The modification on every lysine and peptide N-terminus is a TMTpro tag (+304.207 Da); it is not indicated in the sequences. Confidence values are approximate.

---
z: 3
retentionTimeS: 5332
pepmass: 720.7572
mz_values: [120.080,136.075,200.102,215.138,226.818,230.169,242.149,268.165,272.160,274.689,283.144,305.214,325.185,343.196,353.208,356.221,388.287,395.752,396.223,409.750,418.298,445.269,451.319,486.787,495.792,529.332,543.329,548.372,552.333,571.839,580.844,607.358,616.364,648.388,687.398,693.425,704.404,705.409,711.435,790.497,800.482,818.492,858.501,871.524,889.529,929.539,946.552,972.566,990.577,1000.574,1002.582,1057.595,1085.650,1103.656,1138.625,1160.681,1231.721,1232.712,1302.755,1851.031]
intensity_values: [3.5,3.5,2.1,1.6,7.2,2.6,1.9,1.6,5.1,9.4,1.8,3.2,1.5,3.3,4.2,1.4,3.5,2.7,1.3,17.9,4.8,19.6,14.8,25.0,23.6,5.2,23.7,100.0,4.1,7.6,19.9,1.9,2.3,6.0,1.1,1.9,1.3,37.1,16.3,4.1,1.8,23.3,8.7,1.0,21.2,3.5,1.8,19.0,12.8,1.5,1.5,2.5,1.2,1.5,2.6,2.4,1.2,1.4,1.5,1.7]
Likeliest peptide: LTEGIATLGAAFYPK - almost certain
Elemental formula: C89[13C]14H164N18[15N]4O27
Mass error: +0.5 ppm
Explained intensity: 63%
Bonds covered: 13 of 14
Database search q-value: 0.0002
Neutral mass: 2159.250 Da
Peak labels: 548.372 is y(2), 705.409 is b(4), 818.492 is b(5), 889.529 is b(6), 972.566 is b(7)-H2O, 711.435 is y(3), 451.319 is y(1), 990.577 is b(7), 274.689 is y(2)²⁺, 858.501 is y(4), 648.388 is b(3), 272.160 is internal-TLG, 418.298 is b(1), 790.497 is a(5), 120.080 is immonium F, 929.539 is y(5), 136.075 is immonium Y, 343.196 is internal-GIAT, 305.214 is intact tag, 1057.595 is y(7), 1160.681 is b(9), 200.102 is internal-GAA, 242.149 is internal-GIA, 693.425 is y(3)-H2O, 800.482 is b(5)-H2O, 215.138 is internal-TL, 1000.574 is y(6), 1103.656 is b(8), 1302.755 is b(11), 356.221 is y(3)²⁺, 1085.650 is b(8)-H2O, 1231.721 is b(10), 687.398 is b(4)-H2O, 871.524 is b(6)-H2O

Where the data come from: Cleaved with trypsin. Instrument | Orbitrap Fusion Lumos.